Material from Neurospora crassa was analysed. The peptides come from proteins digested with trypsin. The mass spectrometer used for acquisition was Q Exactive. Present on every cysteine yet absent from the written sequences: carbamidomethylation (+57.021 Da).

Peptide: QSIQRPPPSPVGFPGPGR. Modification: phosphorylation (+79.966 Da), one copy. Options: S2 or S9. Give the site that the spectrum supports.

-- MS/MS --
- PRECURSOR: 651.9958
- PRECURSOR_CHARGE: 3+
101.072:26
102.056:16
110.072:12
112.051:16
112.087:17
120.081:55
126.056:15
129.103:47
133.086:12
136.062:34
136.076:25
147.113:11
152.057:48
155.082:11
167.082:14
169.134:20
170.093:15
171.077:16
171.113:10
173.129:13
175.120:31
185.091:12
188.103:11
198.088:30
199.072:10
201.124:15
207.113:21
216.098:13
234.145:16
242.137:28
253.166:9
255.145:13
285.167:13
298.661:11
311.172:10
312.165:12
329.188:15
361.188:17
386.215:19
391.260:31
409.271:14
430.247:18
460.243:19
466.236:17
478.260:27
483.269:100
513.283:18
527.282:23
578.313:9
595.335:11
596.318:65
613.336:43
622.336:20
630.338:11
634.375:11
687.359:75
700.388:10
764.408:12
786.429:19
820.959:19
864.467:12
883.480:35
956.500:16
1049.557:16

ion(s): b2 at 216.098 and b5 at 613.336 | fits: S9 | does not fit: S2. The modification is assigned to S9: QSIQRPPPS[Phospho]PVGFPGPGR.

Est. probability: 99%
Annotated peaks:
  101.072 a1
  112.087 immonium R-NH3
  120.081 immonium F
  155.082 int(PG)
  173.129 int(SI-CO)
  175.120 y1
  188.103 a2
  198.088 b2-H2O
  199.072 b2-NH3
  201.124 int(SI)
  216.098 b2
  242.137 y5++
  285.167 int(QR)
  298.661 b5-NH3++
  311.172 b3-H2O
  312.165 y3-NH3
  386.215 y4
  466.236 y5-NH3
  483.269 y5
  595.335 b5-H2O
  596.318 b5-NH3
  613.336 b5
  622.336 y13-H3PO4++
  630.338 y6
  687.359 y7
  700.388 y14-H3PO4++
  764.408 b15-H3PO4++
  786.429 y8
  820.959 y16-H3PO4++
  864.467 y17-H3PO4++
  883.480 y9
  1049.557 y11-H3PO4